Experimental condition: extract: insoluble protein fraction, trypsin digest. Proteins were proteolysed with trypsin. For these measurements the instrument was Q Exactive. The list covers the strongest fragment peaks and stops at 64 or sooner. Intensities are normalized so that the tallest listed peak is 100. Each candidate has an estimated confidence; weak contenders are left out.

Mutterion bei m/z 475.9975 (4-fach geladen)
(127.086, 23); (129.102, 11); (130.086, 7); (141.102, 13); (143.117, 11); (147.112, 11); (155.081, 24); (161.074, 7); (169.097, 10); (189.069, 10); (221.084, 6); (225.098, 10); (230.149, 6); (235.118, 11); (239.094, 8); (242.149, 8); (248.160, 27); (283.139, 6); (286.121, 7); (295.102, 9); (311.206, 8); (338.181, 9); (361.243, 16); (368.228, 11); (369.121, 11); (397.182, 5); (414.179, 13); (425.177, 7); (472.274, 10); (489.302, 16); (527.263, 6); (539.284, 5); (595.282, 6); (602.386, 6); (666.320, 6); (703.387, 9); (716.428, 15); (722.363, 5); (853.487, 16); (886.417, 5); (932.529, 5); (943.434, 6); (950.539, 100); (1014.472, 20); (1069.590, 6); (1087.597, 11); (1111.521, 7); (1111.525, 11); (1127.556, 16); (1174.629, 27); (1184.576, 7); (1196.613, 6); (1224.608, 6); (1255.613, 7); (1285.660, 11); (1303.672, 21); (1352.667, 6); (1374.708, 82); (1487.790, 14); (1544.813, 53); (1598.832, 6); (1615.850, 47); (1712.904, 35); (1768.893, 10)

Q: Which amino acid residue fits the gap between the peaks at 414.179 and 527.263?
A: The peaks are 113.084 apart, matching leucine or isoleucine (L/I) with residue mass 113.084.

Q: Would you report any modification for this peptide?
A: No.

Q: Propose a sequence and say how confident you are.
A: MGPAGLAESHPHNIQITK
P(correct): 99%

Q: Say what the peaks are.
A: 950.539: y8, 1374.708: y12, 1544.813: y14, 1615.850: y15, 1712.904: y16, 1174.629: y10, 248.160: y2, 155.081: int(GP), 127.086: int(GP-CO), 1303.672: y11, 853.487: y7, 489.302: y4, 361.243: y3, 716.428: y6, 1487.790: y13, 414.179: b5, 141.102: int(PA-CO), 1285.660: y11-H2O, 1087.597: y9, 129.102: y1-H2O, 235.118: int(HP), 147.112: y1, 225.098: int(SH), 189.069: b2, 472.274: y4-NH3, 169.097: int(PA), 703.387: int(PHNIQI), 242.149: int(IQ), 286.121: b3, 425.177: int(AESH), 130.086: y1-NH3, 161.074: a2, 283.139: int(GPAG), 230.149: y2-H2O, 602.386: y5, 1598.832: y15-NH3, 1069.590: y9-H2O, 527.263: b6, 539.284: y15+++, 932.529: y8-H2O

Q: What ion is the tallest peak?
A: m/z 950.539 is identified as y8, representing the last 8 residues (PHNIQITK), charge 1+.

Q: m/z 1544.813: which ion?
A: For m/z 1544.813, the assignment is y14: the last 14 residues (GLAESHPHNIQITK), charge 1+.

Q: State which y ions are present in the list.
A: y1, y2, y3, y4, y5, y6, y7, y8, y9, y10, y11, y12, y13, y14, y15 and y16.

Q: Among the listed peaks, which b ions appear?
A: b2, b3, b5 and b6.